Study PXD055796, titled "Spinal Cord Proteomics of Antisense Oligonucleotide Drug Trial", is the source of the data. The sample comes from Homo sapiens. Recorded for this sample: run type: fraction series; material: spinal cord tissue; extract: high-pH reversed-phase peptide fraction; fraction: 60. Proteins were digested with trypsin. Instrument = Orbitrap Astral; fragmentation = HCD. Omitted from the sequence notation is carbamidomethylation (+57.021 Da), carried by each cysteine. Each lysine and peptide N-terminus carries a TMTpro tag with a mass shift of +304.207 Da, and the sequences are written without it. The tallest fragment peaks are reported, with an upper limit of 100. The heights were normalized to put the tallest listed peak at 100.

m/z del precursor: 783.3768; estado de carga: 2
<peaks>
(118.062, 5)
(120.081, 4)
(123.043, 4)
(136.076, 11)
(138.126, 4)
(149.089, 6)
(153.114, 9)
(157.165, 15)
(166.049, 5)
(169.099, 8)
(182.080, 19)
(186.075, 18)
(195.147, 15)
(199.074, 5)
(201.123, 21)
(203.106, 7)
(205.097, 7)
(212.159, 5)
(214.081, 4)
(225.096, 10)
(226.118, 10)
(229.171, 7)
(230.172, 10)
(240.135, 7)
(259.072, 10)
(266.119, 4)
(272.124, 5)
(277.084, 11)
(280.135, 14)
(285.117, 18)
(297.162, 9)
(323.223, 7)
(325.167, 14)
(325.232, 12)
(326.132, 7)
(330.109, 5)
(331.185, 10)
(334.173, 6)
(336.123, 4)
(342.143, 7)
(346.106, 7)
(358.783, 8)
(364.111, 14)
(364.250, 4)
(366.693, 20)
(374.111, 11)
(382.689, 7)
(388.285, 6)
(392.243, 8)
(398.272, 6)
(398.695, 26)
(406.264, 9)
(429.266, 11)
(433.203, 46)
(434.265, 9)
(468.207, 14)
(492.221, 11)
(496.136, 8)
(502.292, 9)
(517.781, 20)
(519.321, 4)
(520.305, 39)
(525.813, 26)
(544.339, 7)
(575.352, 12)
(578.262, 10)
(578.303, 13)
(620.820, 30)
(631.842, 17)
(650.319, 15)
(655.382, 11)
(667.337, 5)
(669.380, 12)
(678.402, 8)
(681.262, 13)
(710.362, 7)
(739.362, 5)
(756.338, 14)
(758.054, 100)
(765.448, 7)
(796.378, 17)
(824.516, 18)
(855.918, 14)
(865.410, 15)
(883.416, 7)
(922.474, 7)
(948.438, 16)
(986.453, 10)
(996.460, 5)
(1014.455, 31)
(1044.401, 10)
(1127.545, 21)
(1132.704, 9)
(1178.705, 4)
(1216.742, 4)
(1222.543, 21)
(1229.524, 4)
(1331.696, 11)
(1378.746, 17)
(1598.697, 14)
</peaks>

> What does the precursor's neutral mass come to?
Neutral mass = 2 × (m/z − 1.00728) = 1564.739 Da.

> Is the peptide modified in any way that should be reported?
Yes, this peptide has oxidation on M3.

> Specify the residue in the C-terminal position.
Tyrosine [Y].

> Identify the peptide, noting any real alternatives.
SQM(+15.99)ESMLISGY (confident)

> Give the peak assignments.
182.080 y1+, 326.132 y3+, 392.243 b1+, 520.305 b2+, 667.337 b3+, 796.378 b4+, 883.416 b5+, 1014.455 b6+, 1127.545 b7+, 502.292 b2-H2O+, 650.319 b3-NH3+, 865.410 b5-H2O+, 996.460 b6-H2O+, 364.250 a1+, 986.453 a6+, 136.076 Imm-Y